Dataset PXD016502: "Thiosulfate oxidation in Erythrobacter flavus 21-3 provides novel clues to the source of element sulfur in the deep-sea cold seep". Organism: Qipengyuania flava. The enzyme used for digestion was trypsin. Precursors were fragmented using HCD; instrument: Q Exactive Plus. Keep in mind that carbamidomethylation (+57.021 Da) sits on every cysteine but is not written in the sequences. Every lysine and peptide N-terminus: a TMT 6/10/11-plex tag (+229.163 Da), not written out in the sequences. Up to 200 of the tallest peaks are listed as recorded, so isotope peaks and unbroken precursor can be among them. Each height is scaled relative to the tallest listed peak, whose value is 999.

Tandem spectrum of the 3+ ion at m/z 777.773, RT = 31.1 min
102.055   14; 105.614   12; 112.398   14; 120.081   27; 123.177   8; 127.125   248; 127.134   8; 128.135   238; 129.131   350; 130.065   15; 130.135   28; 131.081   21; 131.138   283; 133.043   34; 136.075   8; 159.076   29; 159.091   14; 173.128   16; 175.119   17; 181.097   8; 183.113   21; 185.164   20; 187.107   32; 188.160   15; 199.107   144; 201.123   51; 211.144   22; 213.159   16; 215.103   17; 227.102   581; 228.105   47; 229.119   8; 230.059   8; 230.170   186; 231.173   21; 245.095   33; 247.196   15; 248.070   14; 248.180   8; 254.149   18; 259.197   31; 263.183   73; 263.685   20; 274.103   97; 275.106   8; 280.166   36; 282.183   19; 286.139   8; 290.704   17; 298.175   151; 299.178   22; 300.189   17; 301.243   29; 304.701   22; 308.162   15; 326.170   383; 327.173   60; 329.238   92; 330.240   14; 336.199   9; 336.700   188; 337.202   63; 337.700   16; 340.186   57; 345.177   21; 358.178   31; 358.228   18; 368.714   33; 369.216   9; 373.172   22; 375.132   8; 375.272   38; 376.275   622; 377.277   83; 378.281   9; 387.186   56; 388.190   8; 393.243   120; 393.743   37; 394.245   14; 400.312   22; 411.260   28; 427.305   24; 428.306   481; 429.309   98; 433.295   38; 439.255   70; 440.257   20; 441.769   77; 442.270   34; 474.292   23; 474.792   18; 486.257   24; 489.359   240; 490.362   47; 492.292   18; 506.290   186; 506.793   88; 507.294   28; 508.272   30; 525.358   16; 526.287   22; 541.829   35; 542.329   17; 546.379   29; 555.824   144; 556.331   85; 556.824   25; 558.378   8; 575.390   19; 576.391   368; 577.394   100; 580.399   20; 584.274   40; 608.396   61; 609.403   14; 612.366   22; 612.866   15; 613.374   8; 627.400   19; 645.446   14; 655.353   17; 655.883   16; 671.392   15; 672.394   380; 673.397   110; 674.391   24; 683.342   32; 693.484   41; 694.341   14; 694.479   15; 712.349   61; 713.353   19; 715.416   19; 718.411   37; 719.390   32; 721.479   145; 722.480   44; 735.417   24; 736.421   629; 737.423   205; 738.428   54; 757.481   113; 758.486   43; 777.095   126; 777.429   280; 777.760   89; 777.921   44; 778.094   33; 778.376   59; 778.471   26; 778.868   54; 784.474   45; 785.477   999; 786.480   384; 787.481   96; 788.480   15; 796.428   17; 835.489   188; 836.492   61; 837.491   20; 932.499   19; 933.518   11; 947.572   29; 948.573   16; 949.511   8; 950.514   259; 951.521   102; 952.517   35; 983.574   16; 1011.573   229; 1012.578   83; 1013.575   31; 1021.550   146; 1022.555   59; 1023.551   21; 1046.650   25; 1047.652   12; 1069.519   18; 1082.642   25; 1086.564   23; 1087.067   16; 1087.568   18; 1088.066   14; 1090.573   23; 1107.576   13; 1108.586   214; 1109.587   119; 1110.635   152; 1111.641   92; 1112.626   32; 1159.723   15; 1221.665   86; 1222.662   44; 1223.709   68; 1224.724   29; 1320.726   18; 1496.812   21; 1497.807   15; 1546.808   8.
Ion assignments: 376.275 y1 +K | 489.359 y2 +L | 576.391 y3 +S | 736.421 y4 +C | 368.714 y4^2 | 835.489 y5 +V | 950.514 y6 +D | 1021.550 y7 +A | 1108.586 y8 +S | 1221.665 y9 +L | 1320.726 y10 +V | 329.238 b1 +V | 428.306 b2 +V | 525.358 b3 +P | 672.394 b4 +M[+15.9949] | 785.477 b5 +L | 1011.573 b7 +PE | 1110.635 b8 +V | 1496.812 b12 | 558.378 y3-H2O | 718.411 y4-H2O | 719.390 y4-NH3 | 932.499 y6-H2O | 1090.573 y8-H2O | 608.396 b4-CH4SO | 721.479 b5-CH4SO | 947.572 b7-CH4SO | 1159.723 b9-CH4SO | 301.243 a1 | 400.312 a2 | 757.481 a5 | 983.574 a7 | 1082.642 a8 | 131.081 internal SA-CO | 159.076 internal SA | 173.128 internal LS-CO | 183.113 internal LS-H2O | 185.164 internal VL-CO | 187.107 internal DV-CO | 199.107 internal PE-CO | 201.123 internal LS | 211.144 internal LP | 213.159 internal VL | 215.103 internal DV | 227.102 internal PE | 229.119 internal EV | 230.059 internal CS-H2O | 245.095 internal PM[+15.9949] | 248.070 internal CS | 274.103 internal SAD | 282.183 internal VLS-H2O | 286.139 internal ADV | 300.189 internal VLS | 308.162 internal PEV-H2O | 326.170 internal PEV | 340.186 internal LPE | 358.178 internal PM[+15.9949]L | 373.172 internal SADV | 375.132 internal DVC | 387.186 internal LSAD | 439.255 internal LPEV | 526.287 internal PEVLS | 584.274 internal PM[+15.9949]LPE | 683.342 internal PM[+15.9949]LPEV | 102.055 imm(E) | 133.043 imm(C(cam)) | 230.170 whole tag | 127.125 reporter ion | 127.134 reporter ion | 128.135 reporter ion | 129.131 reporter ion | 130.135 reporter ion | 131.138 reporter ion | 228.105 internal PE 13C | 231.173 whole tag 13C | 275.106 internal SAD 13C | 327.173 internal PEV 13C | 330.240 b1 13C | 369.216 y4^2 13C | 377.277 y1 13C | 378.281 y1 13C2 | 388.190 internal LSAD 13C | 429.309 b2 13C | 440.257 internal LPEV 13C | 490.362 y2 13C | 577.394 y3 13C | 609.403 b4-CH4SO 13C | 673.397 b4 13C | 722.480 b5-CH4SO 13C | 737.423 y4 13C | 738.428 y4 13C2 | 758.486 a5 13C | 786.480 b5 13C | 787.481 b5 13C2 | 788.480 b5 13C3 | 836.492 y5 13C | 837.491 y5 13C2 | 948.573 b7-CH4SO 13C | 951.521 y6 13C | 952.517 y6 13C2 | 1012.578 b7 13C | 1013.575 b7 13C2 | 1022.555 y7 13C | 1023.551 y7 13C2 | 1109.587 y8 13C | 1111.641 b8 13C | 1222.662 y9 13C | 1497.807 b12 13C
Rank 1: VVPM[+15.9949]LPEVLSADVCSLK (near certain)
Modified residues: oxidation on M4; Chemical formula: C98[13C]8H181N21[15N]2O30S2; Theoretical neutral mass: 2330.2995 Da; Protein match: Ribonuclease R (rnr, A0A3T1CJ45); Taxon: Qipengyuania flava